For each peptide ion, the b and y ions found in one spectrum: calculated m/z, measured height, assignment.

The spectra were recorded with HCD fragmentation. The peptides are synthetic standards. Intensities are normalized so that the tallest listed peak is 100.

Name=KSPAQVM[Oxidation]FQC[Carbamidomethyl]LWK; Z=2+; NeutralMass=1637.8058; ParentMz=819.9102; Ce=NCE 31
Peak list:
147.113; 32 = y1
216.134; 20 = b2
333.192; 69 = y2
379.697; 3 = b7 2+
446.276; 11 = y3
512.283; 7 = b5
517.260; 4 = b9 2+
597.276; 7 = b10 2+
606.307; 27 = y4
611.351; 11 = b6
628.302; 5 = y9 2+
663.820; 4 = y10 2+
712.347; 100 = y11 2+
734.365; 15 = y5
746.857; 4 = b12 2+
755.863; 16 = y12 2+
758.387; 8 = b7
881.434; 30 = y6
905.455; 4 = b8
1028.469; 35 = y7
1033.514; 6 = b9
1127.538; 33 = y8
1193.544; 8 = b10
1255.596; 18 = y9
1306.628; 18 = b11
1326.633; 12 = y10
1423.686; 16 = y11
1492.708; 4 = b12
1510.718; 9 = y12
$$$$

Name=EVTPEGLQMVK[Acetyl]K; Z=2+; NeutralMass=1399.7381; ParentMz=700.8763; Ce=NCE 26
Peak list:
147.113; 7 = y1
229.118; 16 = b2
317.218; 10 = y2
330.166; 10 = b3
416.287; 3 = y3
536.297; 100 = y9 2+
547.327; 7 = y4
586.821; 51 = y10 2+
675.386; 7 = y5
788.470; 2 = y6
845.491; 15 = y7
974.534; 7 = y8
1071.587; 65 = y9
1172.634; 12 = y10
1254.640; 1 = b11
$$$$

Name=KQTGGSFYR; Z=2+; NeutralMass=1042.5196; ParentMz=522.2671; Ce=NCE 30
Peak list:
175.119; 8 = y1
257.161; 13 = b2
338.182; 2 = y2
358.208; 4 = b3
458.220; 2 = y8 2+
485.251; 4 = y3
572.283; 3 = y4
629.304; 6 = y5
686.326; 27 = y6
706.352; 2 = b7
787.373; 100 = y7
915.432; 57 = y8
$$$$

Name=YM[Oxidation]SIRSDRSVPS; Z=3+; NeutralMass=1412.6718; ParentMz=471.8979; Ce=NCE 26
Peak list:
203.103; 25 = y2
311.106; 9 = b2
334.165; 1 = b5 2+
452.236; 3 = y8 2+
508.778; 4 = y9 2+
552.294; 100 = y10 2+
556.761; 4 = b9 2+
606.296; 52 = b10 2+
625.812; 54 = y11 2+
$$$$

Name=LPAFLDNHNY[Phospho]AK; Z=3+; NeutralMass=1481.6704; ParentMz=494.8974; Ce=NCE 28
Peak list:
147.113; 17 = y1
211.144; 14 = b2
218.150; 3 = y2
282.181; 5 = b3
356.644; 9 = y5 2+
413.666; 33 = y6 2+
461.180; 3 = y3
471.179; 12 = y7 2+
527.721; 31 = y8 2+
575.223; 24 = y4
601.255; 91 = y9 2+
636.774; 100 = y10 2+
657.361; 3 = b6
685.300; 78 = y11 2+
712.281; 12 = y5
826.324; 12 = y6
941.351; 22 = y7
1054.435; 16 = y8
1201.504; 3 = y9
1272.541; 3 = y10
$$$$

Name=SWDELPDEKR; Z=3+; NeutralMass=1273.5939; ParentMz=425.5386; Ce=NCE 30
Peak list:
175.119; 11 = y1
216.632; 3 = y3 2+
274.119; 16 = b2
303.214; 8 = y2
322.672; 39 = y5 2+
379.214; 14 = y6 2+
389.146; 3 = b3
432.257; 15 = y3
443.735; 2 = y7 2+
501.249; 12 = y8 2+
547.283; 14 = y4
644.336; 100 = y5
757.420; 11 = y6
1001.490; 2 = y8
$$$$

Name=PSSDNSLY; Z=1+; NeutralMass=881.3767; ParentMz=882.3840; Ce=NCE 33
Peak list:
185.092; 27 = b2
272.124; 15 = b3
295.165; 9 = y2
387.151; 100 = b4
501.194; 45 = b5
588.226; 43 = b6
701.310; 25 = b7
$$$$

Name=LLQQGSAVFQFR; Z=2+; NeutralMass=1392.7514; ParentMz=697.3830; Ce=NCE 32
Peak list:
175.119; 14 = y1
227.175; 27 = b2
322.187; 15 = y2
355.234; 19 = b3
450.246; 19 = y3
483.293; 4 = b4
540.314; 2 = b5
584.299; 3 = y10 2+
597.314; 61 = y4
696.383; 32 = y5
767.420; 27 = y6
854.452; 24 = y7
911.473; 100 = y8
1039.532; 70 = y9
1167.591; 23 = y10
1280.675; 1 = y11
$$$$

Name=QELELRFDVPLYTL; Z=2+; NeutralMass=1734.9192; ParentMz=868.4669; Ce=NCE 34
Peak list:
132.102; 18 = y1
233.150; 56 = y2
258.108; 27 = b2
396.213; 15 = y3
516.261; 11 = b8 2+
565.796; 9 = b9 2+
606.350; 21 = y5
614.322; 16 = b10 2+
1031.516; 100 = b8
1130.584; 65 = b9
1340.721; 46 = b11
1503.784; 13 = b12
$$$$

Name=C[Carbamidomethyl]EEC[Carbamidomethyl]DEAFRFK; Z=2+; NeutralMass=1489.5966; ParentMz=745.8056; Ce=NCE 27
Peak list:
147.113; 21 = y1
290.081; 92 = b2
294.181; 28 = y2
419.123; 55 = b3
450.282; 49 = y3
536.748; 11 = y8 2+
579.154; 15 = b4
597.351; 34 = y4
599.219; 15 = b9 2+
601.269; 34 = y9 2+
665.790; 27 = y10 2+
668.388; 49 = y5
694.181; 23 = b5
797.430; 51 = y6
823.223; 10 = b6
894.260; 18 = b7
912.457; 56 = y7
1072.488; 86 = y8
1197.430; 16 = b9
1201.531; 100 = y9
1344.498; 16 = b10
$$$$